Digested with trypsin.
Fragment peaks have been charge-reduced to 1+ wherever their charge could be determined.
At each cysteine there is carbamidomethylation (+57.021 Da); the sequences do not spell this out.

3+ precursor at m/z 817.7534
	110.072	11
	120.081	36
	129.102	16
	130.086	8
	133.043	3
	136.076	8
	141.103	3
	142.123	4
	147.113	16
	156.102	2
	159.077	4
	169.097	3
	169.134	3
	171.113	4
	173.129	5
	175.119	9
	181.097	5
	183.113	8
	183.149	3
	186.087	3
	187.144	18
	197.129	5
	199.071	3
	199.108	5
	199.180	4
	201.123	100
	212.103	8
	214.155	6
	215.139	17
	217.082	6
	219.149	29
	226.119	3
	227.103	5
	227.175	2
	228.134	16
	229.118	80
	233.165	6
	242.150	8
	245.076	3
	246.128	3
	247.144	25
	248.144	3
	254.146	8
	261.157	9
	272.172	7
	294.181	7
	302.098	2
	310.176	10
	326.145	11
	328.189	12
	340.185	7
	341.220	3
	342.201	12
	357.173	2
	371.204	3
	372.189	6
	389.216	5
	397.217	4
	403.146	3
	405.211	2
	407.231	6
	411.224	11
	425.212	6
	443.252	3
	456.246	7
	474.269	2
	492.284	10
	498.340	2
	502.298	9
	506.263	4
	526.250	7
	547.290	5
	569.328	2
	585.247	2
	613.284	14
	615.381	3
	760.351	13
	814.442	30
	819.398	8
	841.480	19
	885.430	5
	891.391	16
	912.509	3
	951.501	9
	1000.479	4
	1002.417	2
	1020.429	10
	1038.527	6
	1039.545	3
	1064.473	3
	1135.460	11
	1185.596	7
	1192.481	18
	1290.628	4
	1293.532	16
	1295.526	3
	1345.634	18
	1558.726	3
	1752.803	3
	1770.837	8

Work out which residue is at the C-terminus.
That is arginine (R).

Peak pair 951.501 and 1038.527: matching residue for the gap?
The match is serine (S): gap 87.026, residue mass 87.032.

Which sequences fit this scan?
DLVQILPNNVCFSHPTSTGVPR
Match confidence: 99%

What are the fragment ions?
m/z 110.072: H immonium
m/z 120.081: F immonium
m/z 133.043: C(cam) immonium
m/z 175.119: y1
m/z 201.123: a2
m/z 229.118: b2
m/z 272.172: y2
m/z 310.176: b3-H2O
m/z 326.145: int(PNN)
m/z 328.189: b3
m/z 341.220: int(LVQ)
m/z 425.212: int(PNNV)
m/z 456.246: b4
m/z 569.328: b5
m/z 585.247: int(PNNVC)
m/z 814.442: y8
m/z 819.398: b14++
m/z 885.430: y16++
m/z 951.501: y9
m/z 1038.527: y10
m/z 1185.596: y11
m/z 1345.634: y12
m/z 1558.726: y14
m/z 1752.803: y16-NH3

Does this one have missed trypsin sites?
Missed sites: 0.

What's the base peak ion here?
m/z 201.123 is a2: the first 2 residues (DL), charge 1+, minus CO.

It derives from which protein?
RUN and TBC1 domain-containing protein 3 (LOC118262268, A0A2H1VYA1, Spodoptera frugiperda), residues 204 to 225 (other genes whose proteins hold it: 1).